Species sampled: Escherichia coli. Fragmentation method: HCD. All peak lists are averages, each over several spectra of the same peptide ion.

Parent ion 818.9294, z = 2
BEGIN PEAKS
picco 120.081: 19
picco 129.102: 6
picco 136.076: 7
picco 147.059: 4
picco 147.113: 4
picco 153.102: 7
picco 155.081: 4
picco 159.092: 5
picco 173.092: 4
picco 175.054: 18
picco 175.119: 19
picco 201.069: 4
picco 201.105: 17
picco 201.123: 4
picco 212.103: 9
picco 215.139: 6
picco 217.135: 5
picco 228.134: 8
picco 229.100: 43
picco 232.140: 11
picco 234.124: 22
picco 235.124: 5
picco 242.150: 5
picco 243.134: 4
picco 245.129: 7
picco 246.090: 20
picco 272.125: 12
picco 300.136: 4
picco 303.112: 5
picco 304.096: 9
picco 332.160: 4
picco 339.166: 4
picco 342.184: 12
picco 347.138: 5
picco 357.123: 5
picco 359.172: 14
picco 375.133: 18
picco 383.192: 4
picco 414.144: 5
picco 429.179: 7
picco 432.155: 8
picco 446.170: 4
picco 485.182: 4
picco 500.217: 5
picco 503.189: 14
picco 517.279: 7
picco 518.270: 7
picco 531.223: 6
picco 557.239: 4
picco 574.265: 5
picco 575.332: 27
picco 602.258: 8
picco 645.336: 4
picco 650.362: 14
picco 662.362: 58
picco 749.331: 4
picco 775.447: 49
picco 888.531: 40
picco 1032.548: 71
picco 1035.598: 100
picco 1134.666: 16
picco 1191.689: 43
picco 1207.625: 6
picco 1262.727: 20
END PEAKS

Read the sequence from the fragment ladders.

Precursor at m/z 818.9294 and 2+, hence neutral mass 1635.844 Da.

y ladder from the C-terminus, baseline water + proton = 19.018:
y1 175.119: +156.101 = R
y2 232.140: +57.021 = G
y(n) 575.332: +343.192 = a gap (residues unknown)
y(n) 662.362: +87.030 = S
y(n) 775.447: +113.085 = L/I
y(n) 888.531: +113.084 = L/I
y(n) 1035.598: +147.067 = F
y(n) 1134.666: +99.068 = V
y(n) 1191.689: +57.023 = G
y(n) 1262.727: +71.038 = A
Between the last y ion and the whole peptide (MH+): 374.12 = a gap (residues unknown)

We read the b series from the N-terminus, starting from a proton (1.007):
b2 175.054: +174.047 = a gap (could be A + C, or S + S, in either order)
b3 246.090: +71.036 = A
b4 375.133: +129.043 = E
b5 446.170: +71.037 = A
b6 503.189: +57.019 = G
b7 602.258: +99.069 = V
b8 749.331: +147.073 = F

What the steps support is {174.047}AEAGVFLLS{343.192}GR; they leave the rest open. I and L are not distinguished.

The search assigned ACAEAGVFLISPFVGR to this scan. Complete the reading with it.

Gap 174.047 -> AC (174.046)
Gap 343.192 -> PFV (343.190)
Its calculated mass is 1635.844 Da, and the precursor gives 1635.844.

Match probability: 99%
Annotation:
* 175.119 = y1
* 232.140 = y2
* 575.332 = y5
* 662.362 = y6
* 775.447 = y7
* 888.531 = y8
* 1035.598 = y9
* 1134.666 = y10
* 1191.689 = y11
* 1262.727 = y12
* 175.054 = b2
* 246.090 = b3
* 375.133 = b4
* 446.170 = b5
* 503.189 = b6
* 602.258 = b7
* 749.331 = b8
* 645.336 = y6-NH3
* 357.123 = b4-H2O
* 485.182 = b6-H2O
* 147.059 = a2
* 347.138 = a4
* 574.265 = a7
* 201.123 = IS internal
* 217.135 = PF-CO internal
* 228.134 = AGV internal
* 245.129 = PF internal
* 272.125 = AEA internal
* 304.096 = CAE internal
* 332.160 = SPF internal
* 120.081 = imm(F)